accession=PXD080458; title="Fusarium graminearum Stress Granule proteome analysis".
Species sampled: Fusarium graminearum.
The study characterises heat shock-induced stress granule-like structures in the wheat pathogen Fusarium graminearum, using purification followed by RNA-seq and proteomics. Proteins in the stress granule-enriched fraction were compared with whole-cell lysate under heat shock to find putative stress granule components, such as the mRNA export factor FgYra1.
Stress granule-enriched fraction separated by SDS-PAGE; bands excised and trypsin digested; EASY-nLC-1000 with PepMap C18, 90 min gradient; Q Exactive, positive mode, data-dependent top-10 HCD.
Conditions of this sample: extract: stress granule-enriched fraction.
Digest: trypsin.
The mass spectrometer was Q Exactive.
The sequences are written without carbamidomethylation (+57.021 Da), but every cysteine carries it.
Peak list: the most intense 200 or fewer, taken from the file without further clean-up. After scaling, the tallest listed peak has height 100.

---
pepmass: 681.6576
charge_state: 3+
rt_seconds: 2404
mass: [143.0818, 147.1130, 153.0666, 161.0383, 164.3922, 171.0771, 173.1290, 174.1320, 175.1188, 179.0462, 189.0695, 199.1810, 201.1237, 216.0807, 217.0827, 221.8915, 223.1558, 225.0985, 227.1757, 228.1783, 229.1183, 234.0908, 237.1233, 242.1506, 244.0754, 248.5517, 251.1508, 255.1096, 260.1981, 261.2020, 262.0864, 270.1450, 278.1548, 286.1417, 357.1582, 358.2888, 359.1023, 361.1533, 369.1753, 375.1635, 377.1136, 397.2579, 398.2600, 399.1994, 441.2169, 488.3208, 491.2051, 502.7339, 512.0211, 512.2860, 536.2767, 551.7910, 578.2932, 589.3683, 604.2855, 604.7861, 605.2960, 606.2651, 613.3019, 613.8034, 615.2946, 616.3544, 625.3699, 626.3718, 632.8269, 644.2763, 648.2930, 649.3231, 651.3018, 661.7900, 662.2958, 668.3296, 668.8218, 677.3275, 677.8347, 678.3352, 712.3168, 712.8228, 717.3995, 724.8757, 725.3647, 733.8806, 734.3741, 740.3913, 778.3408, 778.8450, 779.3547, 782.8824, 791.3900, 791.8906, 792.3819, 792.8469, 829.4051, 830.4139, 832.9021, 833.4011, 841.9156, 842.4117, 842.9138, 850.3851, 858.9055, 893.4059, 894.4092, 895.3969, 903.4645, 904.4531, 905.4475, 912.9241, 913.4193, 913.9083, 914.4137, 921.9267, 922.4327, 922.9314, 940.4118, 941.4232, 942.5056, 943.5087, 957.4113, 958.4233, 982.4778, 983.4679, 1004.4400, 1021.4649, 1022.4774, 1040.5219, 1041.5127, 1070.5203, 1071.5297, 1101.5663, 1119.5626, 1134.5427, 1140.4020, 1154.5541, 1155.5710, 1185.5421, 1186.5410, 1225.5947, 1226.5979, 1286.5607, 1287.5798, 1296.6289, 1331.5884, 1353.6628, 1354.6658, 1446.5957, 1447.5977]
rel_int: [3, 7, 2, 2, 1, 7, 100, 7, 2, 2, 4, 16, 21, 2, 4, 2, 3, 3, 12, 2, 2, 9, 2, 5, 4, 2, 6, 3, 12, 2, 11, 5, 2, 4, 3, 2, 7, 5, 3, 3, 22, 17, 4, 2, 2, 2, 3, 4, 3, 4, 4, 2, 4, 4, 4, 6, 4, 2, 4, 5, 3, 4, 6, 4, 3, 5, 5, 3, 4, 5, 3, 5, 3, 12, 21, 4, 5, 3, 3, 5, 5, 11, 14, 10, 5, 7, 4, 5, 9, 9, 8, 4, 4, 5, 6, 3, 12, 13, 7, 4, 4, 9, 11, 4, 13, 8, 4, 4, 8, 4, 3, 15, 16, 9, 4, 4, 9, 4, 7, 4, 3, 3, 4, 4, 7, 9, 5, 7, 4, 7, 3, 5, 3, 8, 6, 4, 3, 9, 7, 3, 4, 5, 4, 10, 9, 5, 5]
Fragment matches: 143.0818 internal AA; 147.1130 y1; 173.1290 a2; 174.1320 a2 iso1; 201.1237 b2; 217.0827 internal TD; 223.1558 internal HL-CO; 229.1183 internal DL; 234.0908 internal CT-CO; 242.1506 internal LGA; 244.0754 internal CT-H2O; 251.1508 internal HL; 260.1981 y2; 261.2020 y2 iso1; 262.0864 internal CT; 286.1417 internal DLG; 359.1023 internal CTD-H2O; 361.1533 b3; 377.1136 internal CTD; 397.2579 y3; 398.2600 y3 iso1; 512.2860 y4; 604.2855 y10-H2O++; 604.7861 y10-NH3++; 613.3019 y10++; 613.8034 y10++ iso1; 625.3699 y5; 626.3718 y5 iso1; 668.3296 y12-H2O++; 668.8218 y12-NH3++; 677.3275 y12++; 724.8757 y13-H2O++; 725.3647 y13-NH3++; 733.8806 y13++; 740.3913 y6; 782.8824 y14-NH3++; 791.3900 y14++; 791.8906 y14++ iso1; 832.9021 y15-H2O++; 833.4011 y15-H2O++ iso1; 841.9156 y15++; 842.4117 y15++ iso1; 842.9138 y15++ iso2; 903.4645 y7; 912.9241 y16-H2O++; 913.4193 y16-NH3++; 921.9267 y16++; 922.4327 y16++ iso1; 922.9314 y16++ iso2; 940.4118 b17-NH3++; 1040.5219 y8; 1154.5541 y9; 1225.5947 y10; 1226.5979 y10 iso1; 1286.5607 b12-NH3; 1296.6289 y11; 1353.6628 y12; 1354.6658 y12 iso1
Candidates, best first: {"SLCTDLGAANHYDLDHLK": 0.99}
Modifications: only the fixed ones | Molecular formula: C87H135N25O30S | Calculated monoisotopic mass: 2041.9527 Da | Precursor error: -0.9 ppm | Backbone bonds with an ion: 16 of 17 | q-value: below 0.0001 | Species: Gibberella zeae | Measured neutral mass: 2041.951 Da | Order not shown by the fragments: S1-L2